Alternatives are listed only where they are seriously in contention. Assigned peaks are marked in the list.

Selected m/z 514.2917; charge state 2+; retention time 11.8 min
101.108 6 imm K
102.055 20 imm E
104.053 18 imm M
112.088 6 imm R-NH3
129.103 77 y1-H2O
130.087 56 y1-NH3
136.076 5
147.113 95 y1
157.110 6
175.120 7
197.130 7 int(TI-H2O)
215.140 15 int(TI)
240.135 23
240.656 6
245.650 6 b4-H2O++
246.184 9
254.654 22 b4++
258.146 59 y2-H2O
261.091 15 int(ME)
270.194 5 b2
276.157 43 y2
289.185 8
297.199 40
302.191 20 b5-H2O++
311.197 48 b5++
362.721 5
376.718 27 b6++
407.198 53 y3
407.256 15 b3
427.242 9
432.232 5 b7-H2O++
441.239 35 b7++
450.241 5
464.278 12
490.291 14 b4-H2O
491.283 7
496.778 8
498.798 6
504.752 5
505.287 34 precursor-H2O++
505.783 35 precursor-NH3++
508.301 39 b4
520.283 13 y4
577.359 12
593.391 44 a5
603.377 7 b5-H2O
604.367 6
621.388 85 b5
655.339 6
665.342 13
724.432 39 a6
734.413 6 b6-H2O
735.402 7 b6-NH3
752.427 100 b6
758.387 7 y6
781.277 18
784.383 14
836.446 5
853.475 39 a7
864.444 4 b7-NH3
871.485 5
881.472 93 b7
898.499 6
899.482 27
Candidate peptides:
* RLHTIMEK (99%)
PTMs: none
Molecular formula: C44H78N14O12S
Theoretical neutral mass: 1026.5644 Da

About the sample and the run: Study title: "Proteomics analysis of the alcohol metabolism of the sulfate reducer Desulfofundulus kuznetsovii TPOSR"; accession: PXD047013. This sample is of Desulfofundulus sp. TPOSR origin. The sample: strain: TPOSR (DSM 110707); genome: GCF_011393055.1; material: cells; treatment: lactate (20 mM) as electron donor; time: mid-exponential phase. Proteins were cut into peptides with trypsin. The spectra come from Orbitrap Exploris 480, and fragmentation was by HCD.